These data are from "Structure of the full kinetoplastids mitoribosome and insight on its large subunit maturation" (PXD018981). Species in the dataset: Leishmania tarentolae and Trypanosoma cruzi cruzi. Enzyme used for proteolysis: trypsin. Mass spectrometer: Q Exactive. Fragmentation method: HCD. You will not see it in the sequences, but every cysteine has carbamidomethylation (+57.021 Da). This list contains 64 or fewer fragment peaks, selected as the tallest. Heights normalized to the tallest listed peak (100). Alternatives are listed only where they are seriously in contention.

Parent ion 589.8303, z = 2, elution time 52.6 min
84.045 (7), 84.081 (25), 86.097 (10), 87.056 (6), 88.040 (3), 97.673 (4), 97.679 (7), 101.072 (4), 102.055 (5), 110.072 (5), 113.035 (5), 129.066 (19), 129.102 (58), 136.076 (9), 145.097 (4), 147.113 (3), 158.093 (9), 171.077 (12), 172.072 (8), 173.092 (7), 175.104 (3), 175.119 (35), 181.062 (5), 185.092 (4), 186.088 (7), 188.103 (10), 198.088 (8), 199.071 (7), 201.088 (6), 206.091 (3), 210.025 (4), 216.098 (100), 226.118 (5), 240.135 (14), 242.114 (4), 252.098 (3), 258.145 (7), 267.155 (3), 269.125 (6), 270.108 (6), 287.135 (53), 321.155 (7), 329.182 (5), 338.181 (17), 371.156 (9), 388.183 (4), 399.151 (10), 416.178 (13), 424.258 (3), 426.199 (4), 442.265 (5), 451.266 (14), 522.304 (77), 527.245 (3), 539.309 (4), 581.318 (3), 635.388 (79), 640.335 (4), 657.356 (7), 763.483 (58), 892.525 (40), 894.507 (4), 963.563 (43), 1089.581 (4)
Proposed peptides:
#1 TNAEKIAIYR (prob. 0.99)
Modified residues: none | Elemental formula: C52H87N15O16 | Calculated mass: 1177.6455 Da | Mass error: +0.4 ppm | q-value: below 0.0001 | Precursor neutral mass: 1177.646 Da | Residues the ladder does not order: none
Matched peaks: 84.045 imm E-H2O, 84.081 imm K-NH3, 86.097 imm L/I, 87.056 imm N, 102.055 imm E, 136.076 imm Y, 158.093 y1-NH3, 173.092 int. AE-CO, 175.119 y1, 186.088 int. NA, 188.103 a2, 198.088 b2-H2O, 199.071 b2-NH3, 201.088 int. AE, 216.098 b2, 240.135 int. EK-H2O, 258.145 int. EK, 269.125 b3-H2O, 270.108 b3-NH3, 287.135 b3, 321.155 y2-NH3, 329.182 b6++, 338.181 y2, 388.183 a4, 399.151 b4-NH3, 416.178 b4, 442.265 int. AEKI, 451.266 y3, 522.304 y4, 527.245 b5-NH3, 539.309 y9++, 581.318 parent-NH3++, 635.388 y5, 640.335 b6-NH3, 657.356 b6, 763.483 y6, 892.525 y7, 963.563 y8